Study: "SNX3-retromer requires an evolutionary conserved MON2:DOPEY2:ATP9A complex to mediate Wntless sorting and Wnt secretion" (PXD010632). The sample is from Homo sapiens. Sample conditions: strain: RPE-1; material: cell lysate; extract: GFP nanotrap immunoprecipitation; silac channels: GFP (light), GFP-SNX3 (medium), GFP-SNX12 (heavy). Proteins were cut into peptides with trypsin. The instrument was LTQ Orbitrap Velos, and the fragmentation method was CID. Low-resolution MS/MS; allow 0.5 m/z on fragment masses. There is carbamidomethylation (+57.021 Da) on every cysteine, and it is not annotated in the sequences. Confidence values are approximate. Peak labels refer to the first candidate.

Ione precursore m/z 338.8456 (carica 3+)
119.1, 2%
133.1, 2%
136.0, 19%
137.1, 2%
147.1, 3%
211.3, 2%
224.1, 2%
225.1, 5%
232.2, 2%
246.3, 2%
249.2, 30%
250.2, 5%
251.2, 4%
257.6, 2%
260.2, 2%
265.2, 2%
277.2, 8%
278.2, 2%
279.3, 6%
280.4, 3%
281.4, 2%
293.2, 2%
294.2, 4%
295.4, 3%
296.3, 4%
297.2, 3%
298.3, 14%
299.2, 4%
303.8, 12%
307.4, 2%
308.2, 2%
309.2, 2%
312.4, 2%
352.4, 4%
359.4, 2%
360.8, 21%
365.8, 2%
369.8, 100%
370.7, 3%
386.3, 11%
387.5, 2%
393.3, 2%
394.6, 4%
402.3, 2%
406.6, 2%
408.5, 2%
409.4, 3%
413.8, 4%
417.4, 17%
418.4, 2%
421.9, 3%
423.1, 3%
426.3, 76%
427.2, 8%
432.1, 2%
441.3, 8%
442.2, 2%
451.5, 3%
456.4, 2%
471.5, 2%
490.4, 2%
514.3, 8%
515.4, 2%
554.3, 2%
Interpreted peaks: 369.8 -> y6²⁺, 426.3 -> y7²⁺, 249.2 -> a2, 360.8 -> y6-H2O²⁺, 136.0 -> Y immonium, 417.4 -> y7-H2O²⁺, 298.3 -> y2, 514.3 -> y4, 277.2 -> b2, 515.4 -> y4 M+1
Peptide candidates:
1. YLSHSEFK(+4.03) | almost certain
Elemental formula: C47H63[2H]4N11O14; Calculated monoisotopic mass: 1013.5120 Da; Bonds covered: 4 of 7; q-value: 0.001; Protein match: Stalled ribosome sensor GCN1 (GCN1, Q92616); Location: 252-259; Observed mass: 1013.515 Da